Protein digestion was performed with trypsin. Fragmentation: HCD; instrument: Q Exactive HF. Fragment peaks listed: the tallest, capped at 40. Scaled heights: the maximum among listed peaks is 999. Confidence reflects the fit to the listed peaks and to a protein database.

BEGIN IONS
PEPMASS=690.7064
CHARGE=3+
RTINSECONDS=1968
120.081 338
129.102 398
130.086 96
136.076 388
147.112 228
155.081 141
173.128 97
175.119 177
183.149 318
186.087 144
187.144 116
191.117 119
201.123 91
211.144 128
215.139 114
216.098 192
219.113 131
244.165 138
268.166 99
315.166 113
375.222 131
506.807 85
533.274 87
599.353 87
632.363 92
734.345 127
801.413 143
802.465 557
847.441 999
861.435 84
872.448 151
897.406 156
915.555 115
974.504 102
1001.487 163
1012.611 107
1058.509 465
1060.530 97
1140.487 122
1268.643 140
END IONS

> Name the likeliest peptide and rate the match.
* KVTGNVSDAEGPIIGASVVEK	0.99

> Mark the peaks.
147.112  y1
375.222  y3
632.363  y6
802.465  y8
915.555  y9
1012.611  y10
506.807  y10++
599.353  b6
801.413  b8
872.448  b9
1001.487  b10
1058.509  b11
1268.643  b13
129.102  y1-H2O
130.086  y1-NH3
211.144  b2-NH3
216.098  internal GAS
268.166  internal GPI
315.166  internal GASV

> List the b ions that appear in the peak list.
b6, b8, b9, b10, b11 and b13.